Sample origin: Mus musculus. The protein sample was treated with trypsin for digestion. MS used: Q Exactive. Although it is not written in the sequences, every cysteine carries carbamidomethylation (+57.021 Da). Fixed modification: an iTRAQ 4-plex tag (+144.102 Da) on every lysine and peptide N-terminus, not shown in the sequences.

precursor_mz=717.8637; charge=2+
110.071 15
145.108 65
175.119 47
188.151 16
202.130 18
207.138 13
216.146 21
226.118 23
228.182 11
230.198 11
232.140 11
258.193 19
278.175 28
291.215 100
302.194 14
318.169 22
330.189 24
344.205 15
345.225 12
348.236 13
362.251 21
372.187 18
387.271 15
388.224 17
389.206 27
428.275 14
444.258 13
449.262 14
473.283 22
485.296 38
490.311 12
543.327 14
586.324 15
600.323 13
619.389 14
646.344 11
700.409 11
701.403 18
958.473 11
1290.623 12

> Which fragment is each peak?
y1 = 291.215; y2 = 428.275; y3 = 485.296; y4 = 600.323; y8 = 958.473; b1 = 202.130; b2 = 330.189; a2 = 302.194; a3 = 449.262; H immonium = 110.071; tag ion = 145.108

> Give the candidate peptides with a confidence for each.
GQFGSVDDGHK (prob. 99%)

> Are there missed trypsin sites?
No, none.

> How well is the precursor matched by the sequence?
The computed m/z is 717.8644; the error is therefore -1.0 ppm.